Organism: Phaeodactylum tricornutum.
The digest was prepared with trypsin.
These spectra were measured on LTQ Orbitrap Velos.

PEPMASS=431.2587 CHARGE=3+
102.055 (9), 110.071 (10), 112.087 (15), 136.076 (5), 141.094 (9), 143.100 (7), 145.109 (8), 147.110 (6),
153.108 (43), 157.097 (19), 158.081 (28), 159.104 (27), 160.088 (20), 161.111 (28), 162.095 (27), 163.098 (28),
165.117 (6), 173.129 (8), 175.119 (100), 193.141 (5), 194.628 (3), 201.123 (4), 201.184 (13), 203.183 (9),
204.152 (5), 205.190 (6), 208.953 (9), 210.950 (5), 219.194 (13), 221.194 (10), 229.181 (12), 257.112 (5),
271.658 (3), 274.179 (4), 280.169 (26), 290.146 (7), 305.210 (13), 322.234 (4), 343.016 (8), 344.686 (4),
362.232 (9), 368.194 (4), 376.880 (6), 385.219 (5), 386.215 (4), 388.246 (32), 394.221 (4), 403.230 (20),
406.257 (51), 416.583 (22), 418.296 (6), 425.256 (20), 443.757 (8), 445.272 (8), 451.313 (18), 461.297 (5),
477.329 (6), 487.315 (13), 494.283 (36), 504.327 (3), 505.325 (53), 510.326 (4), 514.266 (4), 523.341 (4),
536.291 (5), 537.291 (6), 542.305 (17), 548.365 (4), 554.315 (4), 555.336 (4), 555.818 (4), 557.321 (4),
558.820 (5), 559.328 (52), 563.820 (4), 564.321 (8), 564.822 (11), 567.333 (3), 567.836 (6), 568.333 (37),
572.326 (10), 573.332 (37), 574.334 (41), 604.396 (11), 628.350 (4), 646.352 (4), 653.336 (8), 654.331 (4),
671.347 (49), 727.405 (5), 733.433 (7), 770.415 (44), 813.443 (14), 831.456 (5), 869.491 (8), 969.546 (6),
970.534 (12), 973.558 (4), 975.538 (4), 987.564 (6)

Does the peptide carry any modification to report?
Yes. Mods: an iTRAQ 8-plex tag on the N-terminus.

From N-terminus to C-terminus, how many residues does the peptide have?
A total of 8 residues.

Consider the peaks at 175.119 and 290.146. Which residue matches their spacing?
A difference of 115.027 is observed; it matches aspartate (D), residue mass 115.027.

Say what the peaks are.
175.119 = y1; 290.146 = y2; 403.230 = y3; 559.328 = y4; 280.169 = y4(2+); 344.686 = y5(2+); 394.221 = y6(2+); 443.757 = y7(2+); 406.257 = b1; 505.325 = b2; 604.396 = b3; 733.433 = b4; 445.272 = b5(2+); 385.219 = y3-18; 542.305 = y4-17; 271.658 = y4-17(2+); 671.347 = y5-17; 770.415 = y6-17; 869.491 = y7-17; 487.315 = b2-18; 477.329 = a2; 425.256 = precursor-18(3+); 102.055 = immonium E; 112.087 = immonium R-17; 305.210 = cleaved tag

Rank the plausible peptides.
[iTRAQ8plex]-TVVERLDR
Assignment confidence: 99%

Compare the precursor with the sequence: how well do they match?
The deviation from the calculated m/z of 431.2594 is -1.5 ppm.

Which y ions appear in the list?
y1, y2, y3, y4, y5, y6 and y7.

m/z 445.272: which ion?
The peak at m/z 445.272 belongs to b5(2+), i.e. the first 5 residues (TVVER), charge 2+.

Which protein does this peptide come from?
NADP-dependent oxidoreductase domain-containing protein (PTTT1_LOCUS1387, A0A8J9S1F0), residues 395 to 402.